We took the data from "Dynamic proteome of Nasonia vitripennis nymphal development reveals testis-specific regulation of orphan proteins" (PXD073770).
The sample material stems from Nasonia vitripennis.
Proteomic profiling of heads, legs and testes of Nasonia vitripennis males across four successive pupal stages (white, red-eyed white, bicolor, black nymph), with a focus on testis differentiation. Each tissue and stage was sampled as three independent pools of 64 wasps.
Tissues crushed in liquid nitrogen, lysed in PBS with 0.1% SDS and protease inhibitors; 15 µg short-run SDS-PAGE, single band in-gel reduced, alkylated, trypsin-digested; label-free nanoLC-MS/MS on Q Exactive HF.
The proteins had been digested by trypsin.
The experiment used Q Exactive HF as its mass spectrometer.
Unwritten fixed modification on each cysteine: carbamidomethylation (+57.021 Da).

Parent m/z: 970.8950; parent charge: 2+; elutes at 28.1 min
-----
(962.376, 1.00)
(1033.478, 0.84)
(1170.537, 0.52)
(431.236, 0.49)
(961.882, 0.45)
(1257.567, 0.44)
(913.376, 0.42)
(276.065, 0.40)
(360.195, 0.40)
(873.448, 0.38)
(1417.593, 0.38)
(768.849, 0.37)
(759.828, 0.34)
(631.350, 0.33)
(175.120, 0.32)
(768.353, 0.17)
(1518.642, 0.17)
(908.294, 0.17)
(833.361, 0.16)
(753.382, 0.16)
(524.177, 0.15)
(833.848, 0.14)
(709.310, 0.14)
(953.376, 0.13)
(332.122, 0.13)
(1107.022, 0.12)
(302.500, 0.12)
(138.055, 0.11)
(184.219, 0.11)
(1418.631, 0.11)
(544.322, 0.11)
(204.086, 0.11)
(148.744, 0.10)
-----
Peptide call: DCFTCSHCNQSLAGQR (near certain)
Formula: C75H117N27O28S3 | Theoretical neutral mass: 1939.7724 Da | Share of listed intensity explained: 80% | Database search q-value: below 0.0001
Peak assignments: 175.120: y(1) | 360.195: y(3) | 431.236: y(4) | 544.322: y(5) | 631.350: y(6) | 873.448: y(8) | 1033.478: y(9) | 1170.537: y(10) | 1257.567: y(11) | 1417.593: y(12) | 709.310: y(12)(2+) | 1518.642: y(13) | 759.828: y(13)(2+) | 833.361: y(14)(2+) | 913.376: y(15)(2+) | 276.065: b(2) | 524.177: b(4) | 908.294: b(7) | 961.882: parent-H2O(2+) | 962.376: parent-NH3(2+)